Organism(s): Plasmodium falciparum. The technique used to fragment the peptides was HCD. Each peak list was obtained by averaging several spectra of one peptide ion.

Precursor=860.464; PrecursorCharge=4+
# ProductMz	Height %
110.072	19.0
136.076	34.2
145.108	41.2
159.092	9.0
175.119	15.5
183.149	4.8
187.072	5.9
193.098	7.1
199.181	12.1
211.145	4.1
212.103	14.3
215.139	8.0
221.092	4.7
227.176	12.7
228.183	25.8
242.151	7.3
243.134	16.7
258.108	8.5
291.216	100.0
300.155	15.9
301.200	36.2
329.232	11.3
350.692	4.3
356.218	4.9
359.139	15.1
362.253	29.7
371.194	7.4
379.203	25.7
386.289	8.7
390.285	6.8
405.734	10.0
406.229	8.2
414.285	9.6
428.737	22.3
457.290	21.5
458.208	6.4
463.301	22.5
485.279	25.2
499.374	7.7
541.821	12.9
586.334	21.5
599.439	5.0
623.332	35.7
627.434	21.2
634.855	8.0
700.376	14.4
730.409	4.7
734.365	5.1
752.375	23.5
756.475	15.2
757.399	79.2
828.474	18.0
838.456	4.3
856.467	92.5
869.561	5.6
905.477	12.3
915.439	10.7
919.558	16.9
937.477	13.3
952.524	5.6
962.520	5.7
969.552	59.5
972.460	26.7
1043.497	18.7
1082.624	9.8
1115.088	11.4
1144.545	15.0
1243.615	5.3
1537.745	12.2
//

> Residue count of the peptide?
Residues: 28.

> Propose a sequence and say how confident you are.
[iTRAQ4plex]-ALQENGVLLEGALLK[iTRAQ4plex]PNM[Oxidation]VTAGYEC[Carbamidomethyl]TAK[iTRAQ4plex] (near certain)

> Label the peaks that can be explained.
y1 at 291.22, y2 at 362.25, y3 at 463.30, y4 at 623.33, y5 at 752.38, y6 at 915.44, y7 at 972.46, y8 at 1043.50, y9 at 1144.55, y10 at 1243.62, y14^2 at 937.48, b2 at 329.23, b3 at 457.29, b4 at 586.33, b5 at 700.38, b6 at 757.40, b7 at 856.47, b8 at 969.55, b15^2 at 919.56, y5-18 at 734.37, y13-64 at 1537.75, y14-64^2 at 905.48, b7-18 at 838.46, b8-17 at 952.52, a7 at 828.47, internal EG at 187.07, internal GY-28 at 193.10, internal LL-28 at 199.18, internal PN at 212.10, internal LE-28 at 215.14, internal GY at 221.09, internal LL at 227.18, internal LQ at 242.15, internal LE at 243.13, internal QE at 258.11, internal LEG at 300.16, internal LLE at 356.22, internal PNM[Oxidation] at 359.14, internal LQE at 371.19, internal LK[iTRAQ4plex] at 386.29, internal PNM[Oxidation]V at 458.21, internal LLK[iTRAQ4plex] at 499.37, Y immonium at 136.08, intact tag at 145.11

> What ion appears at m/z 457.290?
The identity of the m/z 457.290 peak is b3: the first 3 residues (ALQ), charge 1+.